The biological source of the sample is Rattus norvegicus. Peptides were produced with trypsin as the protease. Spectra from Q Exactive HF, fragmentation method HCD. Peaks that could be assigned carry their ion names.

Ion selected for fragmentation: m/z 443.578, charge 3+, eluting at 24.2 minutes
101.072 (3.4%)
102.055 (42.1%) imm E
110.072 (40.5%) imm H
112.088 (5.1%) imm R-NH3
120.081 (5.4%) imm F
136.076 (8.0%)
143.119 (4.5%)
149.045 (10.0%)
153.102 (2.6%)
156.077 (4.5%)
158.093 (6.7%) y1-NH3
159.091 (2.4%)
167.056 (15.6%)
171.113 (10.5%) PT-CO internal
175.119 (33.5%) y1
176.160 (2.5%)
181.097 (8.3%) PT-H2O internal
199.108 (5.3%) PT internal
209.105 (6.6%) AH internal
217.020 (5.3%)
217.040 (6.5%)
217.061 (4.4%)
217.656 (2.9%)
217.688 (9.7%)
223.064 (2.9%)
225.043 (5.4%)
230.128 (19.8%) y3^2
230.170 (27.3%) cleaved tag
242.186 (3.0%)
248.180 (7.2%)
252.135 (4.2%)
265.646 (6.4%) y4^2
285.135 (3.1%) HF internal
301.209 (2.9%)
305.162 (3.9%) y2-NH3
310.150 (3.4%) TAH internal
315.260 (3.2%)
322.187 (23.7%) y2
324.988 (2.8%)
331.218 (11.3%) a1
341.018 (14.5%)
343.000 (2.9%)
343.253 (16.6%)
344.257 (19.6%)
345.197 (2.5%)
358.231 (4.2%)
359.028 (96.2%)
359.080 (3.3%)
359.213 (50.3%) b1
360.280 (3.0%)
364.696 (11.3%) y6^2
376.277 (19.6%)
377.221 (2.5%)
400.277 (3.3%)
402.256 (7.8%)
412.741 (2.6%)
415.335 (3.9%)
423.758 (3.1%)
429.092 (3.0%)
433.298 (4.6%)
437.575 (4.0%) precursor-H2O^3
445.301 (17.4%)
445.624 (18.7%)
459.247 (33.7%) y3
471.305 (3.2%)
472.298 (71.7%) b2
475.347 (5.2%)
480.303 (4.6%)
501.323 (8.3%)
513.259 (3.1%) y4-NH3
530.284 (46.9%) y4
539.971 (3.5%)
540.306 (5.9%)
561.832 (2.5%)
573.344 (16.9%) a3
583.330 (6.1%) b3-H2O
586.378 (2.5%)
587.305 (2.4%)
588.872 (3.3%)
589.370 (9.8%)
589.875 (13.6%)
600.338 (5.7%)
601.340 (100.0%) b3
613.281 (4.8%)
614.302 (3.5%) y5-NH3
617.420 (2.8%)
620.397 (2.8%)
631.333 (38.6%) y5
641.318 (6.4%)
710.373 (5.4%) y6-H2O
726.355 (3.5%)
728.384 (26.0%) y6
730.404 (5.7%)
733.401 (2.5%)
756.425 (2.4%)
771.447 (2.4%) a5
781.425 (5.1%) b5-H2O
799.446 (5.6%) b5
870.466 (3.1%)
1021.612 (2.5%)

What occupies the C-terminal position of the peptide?
Residue: arginine (R).

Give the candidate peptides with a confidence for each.
[+229.1629]-ELEPTAHFR
ID confidence: near certain, 99%
Runners-up: nothing close

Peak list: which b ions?
b1, b2, b3 and b5.

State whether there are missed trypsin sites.
There are none.

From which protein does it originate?
Zinc finger, matrin-type 1 (Zmat1, A0ABK0KYD7), residues 304 to 312.